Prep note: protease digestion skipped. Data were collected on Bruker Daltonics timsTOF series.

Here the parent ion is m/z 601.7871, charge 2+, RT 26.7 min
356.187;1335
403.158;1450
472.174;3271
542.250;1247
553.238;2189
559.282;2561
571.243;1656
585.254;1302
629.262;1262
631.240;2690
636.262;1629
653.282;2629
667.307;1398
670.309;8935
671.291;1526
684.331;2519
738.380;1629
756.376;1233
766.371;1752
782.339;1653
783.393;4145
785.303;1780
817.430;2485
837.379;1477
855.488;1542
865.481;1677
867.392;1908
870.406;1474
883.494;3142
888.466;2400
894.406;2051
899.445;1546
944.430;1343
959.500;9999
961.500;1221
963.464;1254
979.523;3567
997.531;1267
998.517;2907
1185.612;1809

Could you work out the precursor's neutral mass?
Neutral mass = 2 × (m/z − 1.00728) = 1201.560 Da.

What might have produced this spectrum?
* VVNDNQISQW, 99%

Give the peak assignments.
356.19 int NQI | 403.16 y3-17 | 472.17 int NDNQ | 542.25 b5 | 653.28 b6-17 | 670.31 b6 | 766.37 b7-17 | 783.39 b7 | 870.41 b8
Probably co-isolated: EIAAQRTINW (2+, m/z 601.32): 817.43 y6 | 883.49 b8 | 888.47 y7 | 959.50 y8 | 997.53 b9